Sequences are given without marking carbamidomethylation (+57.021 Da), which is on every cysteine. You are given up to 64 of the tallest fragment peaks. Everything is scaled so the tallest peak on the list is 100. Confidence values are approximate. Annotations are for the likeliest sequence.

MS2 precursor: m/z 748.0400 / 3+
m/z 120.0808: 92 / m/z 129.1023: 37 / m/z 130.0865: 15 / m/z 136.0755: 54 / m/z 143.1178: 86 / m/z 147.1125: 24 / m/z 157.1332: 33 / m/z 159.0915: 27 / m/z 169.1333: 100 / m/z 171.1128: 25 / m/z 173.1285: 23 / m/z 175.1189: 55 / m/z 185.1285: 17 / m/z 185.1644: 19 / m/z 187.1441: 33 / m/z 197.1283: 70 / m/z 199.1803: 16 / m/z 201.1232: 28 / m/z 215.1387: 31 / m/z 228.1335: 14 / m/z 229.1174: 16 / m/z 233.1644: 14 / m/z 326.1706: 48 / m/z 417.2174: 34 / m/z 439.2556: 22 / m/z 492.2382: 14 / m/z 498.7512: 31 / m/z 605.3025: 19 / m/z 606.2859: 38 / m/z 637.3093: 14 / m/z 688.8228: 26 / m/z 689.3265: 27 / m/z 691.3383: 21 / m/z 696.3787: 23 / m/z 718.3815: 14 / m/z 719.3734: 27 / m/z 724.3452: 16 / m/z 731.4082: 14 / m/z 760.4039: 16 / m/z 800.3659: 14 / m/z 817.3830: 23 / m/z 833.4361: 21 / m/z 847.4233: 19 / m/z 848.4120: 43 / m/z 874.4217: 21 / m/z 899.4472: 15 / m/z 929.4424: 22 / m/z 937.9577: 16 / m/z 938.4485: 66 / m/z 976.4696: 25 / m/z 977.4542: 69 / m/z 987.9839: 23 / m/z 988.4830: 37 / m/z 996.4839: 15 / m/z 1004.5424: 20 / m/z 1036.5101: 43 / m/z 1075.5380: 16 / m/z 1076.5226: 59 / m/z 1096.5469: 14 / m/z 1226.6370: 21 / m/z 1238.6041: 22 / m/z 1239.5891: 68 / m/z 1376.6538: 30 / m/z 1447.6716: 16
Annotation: 169.13 is PV-CO internal, 143.12 is a2, 197.13 is PV internal, 977.45 is y8, 1239.59 is y10, 938.45 is y15++, 1076.52 is y9, 175.12 is y1, 136.08 is imm(Y), 326.17 is PVE internal, 1036.51 is y17++, 848.41 is y7, 606.29 is y5, 988.48 is y16++ M+1, 1376.65 is y11, 201.12 is VE-CO internal, 689.33 is y11++ M+1, 159.09 is imm(W), 719.37 is y6, 688.82 is y11++, 171.11 is b2, 987.98 is y16++, 817.38 is y13++, 439.26 is IPVE internal, 929.44 is y15-H2O++, 691.34 is y17+++, 229.12 is VE internal, 1447.67 is y12, 724.35 is y12++, 228.13 is LN internal, 492.24 is y4
Plausible peptides:
  GIPVELWAHYVEELNSTQ[+0.9840]R [95%]
  GIPVELWAHYVEELN[+0.9840]STQR [5%]
These differ only in where the modification sits.
Modified residues: deamidation on Q18
Monoisotopic mass: 2241.1066 Da
Precursor error: -3.8 ppm
Explained intensity: 61%
Bonds covered: 14 of 18
Protein: HEAT repeat-containing protein 1 (HEATR1, Q9H583)

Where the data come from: Derived from Homo sapiens. The digestion used trypsin. Fragmented using HCD.